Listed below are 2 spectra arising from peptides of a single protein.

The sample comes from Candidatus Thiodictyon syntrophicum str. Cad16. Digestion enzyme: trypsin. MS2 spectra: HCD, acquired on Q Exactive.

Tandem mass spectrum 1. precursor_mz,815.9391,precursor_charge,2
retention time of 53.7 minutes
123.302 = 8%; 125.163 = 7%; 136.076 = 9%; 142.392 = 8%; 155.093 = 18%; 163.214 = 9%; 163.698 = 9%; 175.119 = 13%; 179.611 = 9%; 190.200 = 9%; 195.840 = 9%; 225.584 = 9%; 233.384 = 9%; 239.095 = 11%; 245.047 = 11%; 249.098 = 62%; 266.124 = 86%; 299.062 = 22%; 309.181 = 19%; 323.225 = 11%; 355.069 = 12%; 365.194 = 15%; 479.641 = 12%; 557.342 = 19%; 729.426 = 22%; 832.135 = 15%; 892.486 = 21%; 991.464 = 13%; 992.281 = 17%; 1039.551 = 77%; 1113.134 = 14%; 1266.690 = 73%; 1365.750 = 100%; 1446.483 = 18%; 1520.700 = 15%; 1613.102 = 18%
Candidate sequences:
* HQVNIFYTAPTAIR (prob. 99%)
Matched peaks: y1 +R (175.119), y5 (557.342), y7 +TA (729.426), y8 +Y (892.486), y9 +F (1039.551), y11 +NI (1266.690), y12 +V (1365.750), b2 +HQ (266.124), b3 +V (365.194), b2-NH3 (249.098), imm Y (136.076)

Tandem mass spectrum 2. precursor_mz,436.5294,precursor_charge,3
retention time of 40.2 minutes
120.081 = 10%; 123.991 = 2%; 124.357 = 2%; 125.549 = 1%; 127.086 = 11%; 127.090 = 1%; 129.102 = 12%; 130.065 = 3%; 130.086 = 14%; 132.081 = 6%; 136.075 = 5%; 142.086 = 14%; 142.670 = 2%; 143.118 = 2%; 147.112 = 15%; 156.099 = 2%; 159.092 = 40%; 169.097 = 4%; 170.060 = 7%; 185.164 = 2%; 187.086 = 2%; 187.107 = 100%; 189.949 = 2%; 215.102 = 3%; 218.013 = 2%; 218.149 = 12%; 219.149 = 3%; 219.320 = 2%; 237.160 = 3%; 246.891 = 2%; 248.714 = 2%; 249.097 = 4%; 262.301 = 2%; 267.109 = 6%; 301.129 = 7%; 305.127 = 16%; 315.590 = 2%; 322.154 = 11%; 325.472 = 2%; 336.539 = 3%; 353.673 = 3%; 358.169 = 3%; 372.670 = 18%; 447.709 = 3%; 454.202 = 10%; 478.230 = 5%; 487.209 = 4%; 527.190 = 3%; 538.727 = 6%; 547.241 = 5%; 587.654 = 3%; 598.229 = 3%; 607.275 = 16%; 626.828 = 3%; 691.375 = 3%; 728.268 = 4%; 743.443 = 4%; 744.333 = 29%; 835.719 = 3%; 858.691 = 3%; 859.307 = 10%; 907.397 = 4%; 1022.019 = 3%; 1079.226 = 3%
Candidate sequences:
* DVWYHEEMAK (prob. 99%)
Matched peaks: y1 +K (147.112), y2 +A (218.149), y4 +EM (478.230), y5 +E (607.275), y6 +H (744.333), y6(2+) (372.670), y7 +Y (907.397), y7(2+) (454.202), y8(2+) +W (547.241), b2 +DV (215.102), y1-H2O (129.102), y1-NH3 (130.086), y8-NH3(2+) (538.727), a2 (187.107), int HE-H2O (249.097), int HE (267.109), int YH (301.129), int WYH (487.209), int HEEM (527.190), imm Y (136.075), imm W (159.092)

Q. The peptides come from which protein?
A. Acetyl-coenzyme A synthetase (acsA, A0A2K8UFN0).

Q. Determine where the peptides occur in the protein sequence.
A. DVWYHEEMAK (233-242), HQVNIFYTAPTAIR (348-361).

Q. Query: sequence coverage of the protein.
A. 24 of the 648 residues, or 4%.